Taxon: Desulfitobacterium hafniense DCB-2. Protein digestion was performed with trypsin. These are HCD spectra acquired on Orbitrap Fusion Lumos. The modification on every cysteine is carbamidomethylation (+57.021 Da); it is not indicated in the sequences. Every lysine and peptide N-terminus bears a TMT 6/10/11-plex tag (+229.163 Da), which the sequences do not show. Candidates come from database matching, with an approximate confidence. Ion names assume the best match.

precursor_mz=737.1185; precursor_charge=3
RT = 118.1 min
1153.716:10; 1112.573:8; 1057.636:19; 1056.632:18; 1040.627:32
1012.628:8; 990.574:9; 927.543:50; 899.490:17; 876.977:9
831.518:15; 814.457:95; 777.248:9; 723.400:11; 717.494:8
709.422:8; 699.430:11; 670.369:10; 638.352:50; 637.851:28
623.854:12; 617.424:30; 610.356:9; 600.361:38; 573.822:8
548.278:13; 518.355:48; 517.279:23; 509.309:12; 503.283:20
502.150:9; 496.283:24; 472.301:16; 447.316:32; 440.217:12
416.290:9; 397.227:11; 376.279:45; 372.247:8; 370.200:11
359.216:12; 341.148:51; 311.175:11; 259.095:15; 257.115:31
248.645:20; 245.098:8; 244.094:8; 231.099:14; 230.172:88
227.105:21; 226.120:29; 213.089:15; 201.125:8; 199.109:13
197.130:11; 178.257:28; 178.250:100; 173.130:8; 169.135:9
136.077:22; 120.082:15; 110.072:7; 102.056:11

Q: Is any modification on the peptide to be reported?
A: The answer is no.

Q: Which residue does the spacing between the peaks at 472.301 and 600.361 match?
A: The spacing of 128.060 matches glutamine (Q), whose residue mass is 128.059.

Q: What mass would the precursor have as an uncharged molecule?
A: The neutral mass is 2208.334 Da, from (m/z − 1.00728) × 3.

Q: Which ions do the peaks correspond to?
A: b5 814.457, cleaved tag 230.172, internal-PQD 341.148, b6 927.543, y3 518.355, y1 376.279, b3 600.361, b7 1040.627, y2 447.316, y4 617.424, y8 isotope 1057.636, y8 1056.632, b2 472.301, y6 831.518, b1 359.216, internal-PQDV 440.217, b4 699.430, Imm-E 102.056, b8 1153.716, a7 1012.628

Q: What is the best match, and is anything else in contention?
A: ELQVDILLPQDVVAAK
Confidence: firm

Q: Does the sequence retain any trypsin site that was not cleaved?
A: No missed cleavages.

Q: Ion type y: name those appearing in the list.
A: y1, y2, y3, y4, y6 and y8.